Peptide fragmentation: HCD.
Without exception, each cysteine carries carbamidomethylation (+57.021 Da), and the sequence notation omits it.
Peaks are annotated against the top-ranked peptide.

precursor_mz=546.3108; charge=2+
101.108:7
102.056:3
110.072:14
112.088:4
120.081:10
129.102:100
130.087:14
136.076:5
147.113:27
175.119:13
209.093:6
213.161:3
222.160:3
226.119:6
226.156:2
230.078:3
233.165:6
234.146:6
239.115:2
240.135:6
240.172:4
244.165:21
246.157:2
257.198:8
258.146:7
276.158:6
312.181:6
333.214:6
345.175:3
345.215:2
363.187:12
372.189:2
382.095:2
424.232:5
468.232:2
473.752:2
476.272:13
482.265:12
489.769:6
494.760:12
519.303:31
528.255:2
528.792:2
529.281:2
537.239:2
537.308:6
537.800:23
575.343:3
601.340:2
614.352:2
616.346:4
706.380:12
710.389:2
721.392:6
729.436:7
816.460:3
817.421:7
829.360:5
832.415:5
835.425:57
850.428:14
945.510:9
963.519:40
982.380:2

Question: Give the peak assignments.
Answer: 147.113: y1+ +K; 276.158: y2+ +E; 363.187: y3+ +S; 476.272: y4+ +L; 575.343: y5+ +V; 706.380: y6+ +M; 835.425: y7+ +E; 963.519: y8+ +K; 482.265: y8++; 257.198: b2+ +KK; 616.346: b5+ +EMV; 729.436: b6+ +L; 816.460: b7+ +S; 945.510: b8+ +E; 129.102: y1-H2O+; 130.087: y1-NH3+; 258.146: y2-H2O+; 345.175: y3-H2O+; 817.421: y7-H2O+; 473.752: y8-NH3++; 240.172: b2-NH3+; 101.108: a1+; 537.308: prec-H2O++; 537.800: prec-NH3++; 213.161: internal VL; 102.056: immonium E

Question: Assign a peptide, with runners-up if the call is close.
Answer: KKEMVLSEK
Reliability: very strong, 99%
Competing matches: none